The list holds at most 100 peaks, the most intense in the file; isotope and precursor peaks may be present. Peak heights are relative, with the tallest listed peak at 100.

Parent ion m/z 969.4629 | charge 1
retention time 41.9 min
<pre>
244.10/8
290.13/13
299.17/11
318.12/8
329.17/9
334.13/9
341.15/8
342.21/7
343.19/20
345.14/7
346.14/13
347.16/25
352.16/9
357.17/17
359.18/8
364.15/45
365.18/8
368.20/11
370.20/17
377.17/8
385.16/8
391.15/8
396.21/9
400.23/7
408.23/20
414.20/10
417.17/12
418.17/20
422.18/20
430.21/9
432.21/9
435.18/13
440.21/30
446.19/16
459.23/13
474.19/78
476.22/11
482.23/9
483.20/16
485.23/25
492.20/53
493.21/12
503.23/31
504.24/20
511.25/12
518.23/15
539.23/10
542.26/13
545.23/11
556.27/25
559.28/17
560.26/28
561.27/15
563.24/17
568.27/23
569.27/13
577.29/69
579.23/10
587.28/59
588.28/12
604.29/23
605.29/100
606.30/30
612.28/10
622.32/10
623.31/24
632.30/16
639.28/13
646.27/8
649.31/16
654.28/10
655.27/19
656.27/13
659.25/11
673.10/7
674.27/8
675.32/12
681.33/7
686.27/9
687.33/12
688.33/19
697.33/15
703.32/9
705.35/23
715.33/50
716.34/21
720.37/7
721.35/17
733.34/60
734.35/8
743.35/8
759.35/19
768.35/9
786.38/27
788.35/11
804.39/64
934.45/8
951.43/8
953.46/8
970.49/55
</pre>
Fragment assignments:
y3 +QAF 365.18
y7 721.35
b3 +TFD 364.15
b4 +A 435.18
b5 +G 492.20
b6 +L 605.29
b7 +Q 733.34
b8 +A 804.39
b4-H2O 417.17
b5-H2O 474.19
b6-H2O 587.28
b7-H2O 715.33
b8-H2O 786.38
a6 577.29
a7 705.35
prec-H2O 951.43
internal-GLQ 299.17
internal-FDA 334.13
internal-DAGL 357.17
internal-AGLQ 370.20
internal-FDAG 391.15
b5 isotope 493.21
b6-H2O isotope 588.28
b6 isotope 606.30
b7-H2O isotope 716.34
b7 isotope 734.35
Candidate: TFDAGLQAF
Match confidence: 99%
Mods: none
Elemental formula: C45H64N10O14
Monoisotopic mass: 968.4603 Da
Species: Homo sapiens
Stretches of unproven order: T1-F2

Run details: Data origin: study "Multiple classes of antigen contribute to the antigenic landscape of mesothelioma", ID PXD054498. Sample species: Homo sapiens. Experimental condition: material: pleural effusion cells; clinical group: epithelioid malignant pleural mesothelioma; extract: HLA class I peptides (W6/32 immunoprecipitation). Protease digestion: not performed. These spectra were measured on Bruker Daltonics timsTOF series.